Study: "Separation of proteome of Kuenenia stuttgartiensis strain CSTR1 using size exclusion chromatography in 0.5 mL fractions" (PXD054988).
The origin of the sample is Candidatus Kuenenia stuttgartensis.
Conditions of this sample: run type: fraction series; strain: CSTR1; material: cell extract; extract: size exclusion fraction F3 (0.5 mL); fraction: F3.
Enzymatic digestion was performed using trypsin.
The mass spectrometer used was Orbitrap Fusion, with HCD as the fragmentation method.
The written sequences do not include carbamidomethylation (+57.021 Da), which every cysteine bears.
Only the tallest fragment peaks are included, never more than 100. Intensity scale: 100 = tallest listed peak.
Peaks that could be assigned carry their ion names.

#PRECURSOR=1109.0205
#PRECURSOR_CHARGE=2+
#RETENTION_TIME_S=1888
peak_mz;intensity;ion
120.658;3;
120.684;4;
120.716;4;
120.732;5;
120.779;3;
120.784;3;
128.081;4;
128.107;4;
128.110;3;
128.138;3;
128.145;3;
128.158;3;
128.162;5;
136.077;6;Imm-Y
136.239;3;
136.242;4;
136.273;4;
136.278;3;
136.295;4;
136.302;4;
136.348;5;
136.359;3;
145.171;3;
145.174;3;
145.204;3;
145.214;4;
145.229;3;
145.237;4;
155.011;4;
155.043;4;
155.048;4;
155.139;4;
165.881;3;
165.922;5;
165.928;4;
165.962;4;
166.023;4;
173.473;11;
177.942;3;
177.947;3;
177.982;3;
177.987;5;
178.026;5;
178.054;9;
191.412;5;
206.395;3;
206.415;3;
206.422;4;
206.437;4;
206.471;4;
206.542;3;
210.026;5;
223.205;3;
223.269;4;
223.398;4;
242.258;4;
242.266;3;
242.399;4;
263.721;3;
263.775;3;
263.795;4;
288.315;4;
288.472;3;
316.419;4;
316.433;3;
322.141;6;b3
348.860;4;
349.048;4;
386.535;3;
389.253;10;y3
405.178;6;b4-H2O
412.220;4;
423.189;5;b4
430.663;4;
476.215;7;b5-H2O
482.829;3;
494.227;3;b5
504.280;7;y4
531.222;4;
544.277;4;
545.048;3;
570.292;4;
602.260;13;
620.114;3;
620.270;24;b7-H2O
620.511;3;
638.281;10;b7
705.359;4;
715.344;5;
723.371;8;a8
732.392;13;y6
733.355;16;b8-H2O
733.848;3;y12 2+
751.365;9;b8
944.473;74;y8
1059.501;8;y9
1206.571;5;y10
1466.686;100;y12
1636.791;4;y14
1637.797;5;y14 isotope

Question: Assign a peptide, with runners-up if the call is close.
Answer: TGYTASGIPYFDPDVEDLTR
Posterior probability: 99%

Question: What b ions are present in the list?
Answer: b3, b4, b5, b7 and b8.

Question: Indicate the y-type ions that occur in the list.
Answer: y3, y4, y6, y8, y9, y10, y12 and y14.

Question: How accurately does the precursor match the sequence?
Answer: Error -0.4 ppm vs. calculated m/z 1109.0209.